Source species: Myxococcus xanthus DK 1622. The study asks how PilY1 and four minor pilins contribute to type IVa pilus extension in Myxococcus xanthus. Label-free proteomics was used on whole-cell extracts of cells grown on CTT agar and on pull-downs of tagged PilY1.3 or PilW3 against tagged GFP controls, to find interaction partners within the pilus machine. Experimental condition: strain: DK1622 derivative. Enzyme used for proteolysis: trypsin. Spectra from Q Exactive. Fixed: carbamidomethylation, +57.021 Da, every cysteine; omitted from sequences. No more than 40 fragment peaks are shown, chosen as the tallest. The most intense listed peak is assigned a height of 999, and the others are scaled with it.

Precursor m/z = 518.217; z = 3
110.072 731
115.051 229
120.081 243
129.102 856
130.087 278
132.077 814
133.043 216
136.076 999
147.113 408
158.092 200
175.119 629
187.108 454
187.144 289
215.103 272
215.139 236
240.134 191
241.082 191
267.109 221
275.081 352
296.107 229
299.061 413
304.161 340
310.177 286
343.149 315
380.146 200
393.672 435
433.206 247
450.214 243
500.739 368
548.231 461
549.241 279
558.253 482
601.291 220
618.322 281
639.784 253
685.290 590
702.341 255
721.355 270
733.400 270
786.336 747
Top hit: NCYDTLTHDEER
Confidence: 0.99
Lower-ranked matches: none found
Modifications: only the fixed ones | Formula: C62H93N19O26S | Calculated mass: 1551.6260 Da | Intensity explained: 57% | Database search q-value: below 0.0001 | Source protein: 3-hydroxyacyl-CoA dehydrogenase (MXAN_5136, Q1D233) | Species: Myxococcus xanthus | Neutral mass: 1551.629 Da
Peak identities: 110.072 is immonium H; 133.043 is immonium C(cam); 136.076 is immonium Y; 158.092 is y1-NH3; 175.119 is y1; 187.144 is int(TL-CO); 215.139 is int(TL); 275.081 is b2; 304.161 is y2; 343.149 is y5 2+; 380.146 is int(YDT); 393.672 is y6 2+; 433.206 is y3; 450.214 is y7 2+; 500.739 is y8 2+; 548.231 is y4; 549.241 is y9-H2O 2+; 558.253 is y9 2+; 639.784 is y10 2+; 685.290 is y5; 786.336 is y6